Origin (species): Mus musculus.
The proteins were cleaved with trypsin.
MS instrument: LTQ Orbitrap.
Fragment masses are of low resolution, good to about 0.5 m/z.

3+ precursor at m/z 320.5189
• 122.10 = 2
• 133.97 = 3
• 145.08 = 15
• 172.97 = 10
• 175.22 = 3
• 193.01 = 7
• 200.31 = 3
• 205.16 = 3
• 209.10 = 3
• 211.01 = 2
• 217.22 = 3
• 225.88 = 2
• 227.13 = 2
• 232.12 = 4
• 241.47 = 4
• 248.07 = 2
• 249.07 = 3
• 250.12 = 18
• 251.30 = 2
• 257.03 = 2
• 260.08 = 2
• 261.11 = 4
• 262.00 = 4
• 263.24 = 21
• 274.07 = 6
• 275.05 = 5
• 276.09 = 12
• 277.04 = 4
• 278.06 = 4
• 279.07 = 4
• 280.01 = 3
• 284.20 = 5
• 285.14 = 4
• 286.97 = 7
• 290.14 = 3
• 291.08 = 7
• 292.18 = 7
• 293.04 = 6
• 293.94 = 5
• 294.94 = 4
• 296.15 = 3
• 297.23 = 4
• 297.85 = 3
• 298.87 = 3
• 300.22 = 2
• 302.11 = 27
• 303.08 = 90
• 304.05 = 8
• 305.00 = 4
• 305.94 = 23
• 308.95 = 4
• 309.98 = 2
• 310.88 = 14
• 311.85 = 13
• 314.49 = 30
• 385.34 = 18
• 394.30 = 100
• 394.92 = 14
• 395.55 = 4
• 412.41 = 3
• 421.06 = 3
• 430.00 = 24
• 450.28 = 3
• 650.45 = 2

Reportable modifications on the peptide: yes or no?
The answer is no.

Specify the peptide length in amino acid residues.
Number of residues: 8.

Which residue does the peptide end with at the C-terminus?
Arginine, i.e. R.

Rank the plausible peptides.
TAHSLFKR
Chance of being right: 95%
Other contenders: none in contention

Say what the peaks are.
y1+ at 175.22; y2+ at 303.08; y3+ at 450.28; y5+ at 650.45; y6++ at 394.30; y6+++ at 263.24; y7++ at 430.00; b2+ at 172.97; a2+ at 145.08; parent-H2O+++ at 314.49

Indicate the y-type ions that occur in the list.
y1, y2, y3, y5, y6 and y7.

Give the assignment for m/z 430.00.
m/z 430.00 = y7++; the last 7 residues (AHSLFKR), charge 2+.

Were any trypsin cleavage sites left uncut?
After K7; 1 in total.

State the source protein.
Exportin-2 (Cse1l, Q9ERK4), residues 152 to 159.